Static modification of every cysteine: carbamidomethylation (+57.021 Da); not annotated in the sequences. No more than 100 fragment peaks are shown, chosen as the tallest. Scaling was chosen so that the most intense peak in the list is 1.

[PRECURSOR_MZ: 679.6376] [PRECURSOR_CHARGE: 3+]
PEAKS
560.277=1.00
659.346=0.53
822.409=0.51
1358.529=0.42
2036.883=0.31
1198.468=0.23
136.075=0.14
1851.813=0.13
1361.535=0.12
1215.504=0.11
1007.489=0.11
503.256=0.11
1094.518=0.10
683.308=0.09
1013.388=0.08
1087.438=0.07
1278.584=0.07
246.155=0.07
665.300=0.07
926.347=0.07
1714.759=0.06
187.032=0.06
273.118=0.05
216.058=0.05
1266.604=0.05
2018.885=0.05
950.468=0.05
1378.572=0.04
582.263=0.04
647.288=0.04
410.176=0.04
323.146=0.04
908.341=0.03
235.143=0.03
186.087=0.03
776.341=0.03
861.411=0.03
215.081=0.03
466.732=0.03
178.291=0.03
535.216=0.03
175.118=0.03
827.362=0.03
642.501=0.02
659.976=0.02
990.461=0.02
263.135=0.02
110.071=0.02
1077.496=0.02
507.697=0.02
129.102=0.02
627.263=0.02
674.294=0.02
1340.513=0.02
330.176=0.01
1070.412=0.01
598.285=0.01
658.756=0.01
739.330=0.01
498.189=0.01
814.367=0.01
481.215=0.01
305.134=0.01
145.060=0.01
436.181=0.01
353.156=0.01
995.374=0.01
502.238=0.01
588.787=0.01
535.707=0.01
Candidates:
* (pyro)-QHNQLEDAQEDSVQEGAR | fairly confident, 90%
Precursor error: +3.8 ppm
Bonds covered: 5 of 17
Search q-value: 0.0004
Observed mass: 2035.891 Da
Fragment assignments: 110.071 immonium H, 175.118 y1, 246.155 y2, 330.176 y6^2+, 560.277 y5, 659.346 y6, 861.411 y8, 2036.883 p

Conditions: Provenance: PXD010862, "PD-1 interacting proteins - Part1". This one is from Mus musculus. Sample conditions: material: CD4+ effector T cells; extract: Strep-Tactin affinity purification of PD-1 complexes. The sample was digested using trypsin. The peptides were measured on Orbitrap Fusion Lumos. Charge deconvolution was applied to those fragments whose charge was readable.